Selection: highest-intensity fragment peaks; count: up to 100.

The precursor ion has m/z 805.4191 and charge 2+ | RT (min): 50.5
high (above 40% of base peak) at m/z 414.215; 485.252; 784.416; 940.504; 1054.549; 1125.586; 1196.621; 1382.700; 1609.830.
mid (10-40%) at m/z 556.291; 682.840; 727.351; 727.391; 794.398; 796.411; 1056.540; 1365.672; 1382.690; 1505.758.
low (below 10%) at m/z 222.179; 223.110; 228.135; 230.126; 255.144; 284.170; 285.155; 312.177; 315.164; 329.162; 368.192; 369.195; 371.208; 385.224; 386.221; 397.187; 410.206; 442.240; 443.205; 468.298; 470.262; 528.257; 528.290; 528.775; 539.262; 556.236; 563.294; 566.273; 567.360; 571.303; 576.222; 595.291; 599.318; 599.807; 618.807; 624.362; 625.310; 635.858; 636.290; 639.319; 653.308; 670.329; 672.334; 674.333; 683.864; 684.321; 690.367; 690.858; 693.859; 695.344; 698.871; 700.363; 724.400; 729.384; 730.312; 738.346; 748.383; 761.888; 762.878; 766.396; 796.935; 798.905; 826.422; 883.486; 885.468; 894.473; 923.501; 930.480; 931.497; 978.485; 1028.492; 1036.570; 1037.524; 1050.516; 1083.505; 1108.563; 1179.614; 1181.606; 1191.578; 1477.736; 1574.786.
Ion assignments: 284.170 (y2), 468.298 (y4), 567.360 (y5), 727.391 (y6), 784.416 (y7), 883.486 (y8), 442.240 (y8^2), 940.504 (y9), 1054.549 (y10), 1125.586 (y11), 563.294 (y11^2), 1196.621 (y12), 1382.700 (y13), 228.135 (b2), 414.215 (b3), 485.252 (b4), 556.291 (b5), 670.329 (b6), 727.351 (b7), 826.422 (b8), 1037.524 (y10-NH3), 1108.563 (y11-NH3), 1365.672 (y13-NH3), 397.187 (b3-NH3), 539.262 (b5-NH3), 653.308 (b6-NH3), 386.221 (a3), 528.290 (a5), 796.411 (precursor-H2O^2), 1609.830 (precursor), 329.162 (internal-WAA), 371.208 (internal-IWA), 443.205 (internal-WAAN)
Match: NIWAANGVGC[Carbamidomethyl]VLAHK (confident, 99%)
Formula: C71H112N22O19S
Precursor mass error: +2.6 ppm
Explained intensity: 70%
Bonds covered: 11 of 14
Observed mass: 1608.824 Da

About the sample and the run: Source species: Adineta vaga. Experimental condition: material: whole animal soluble protein extract. The peptides come from proteins digested with trypsin. The experiment used timsTOF Pro as its mass spectrometer.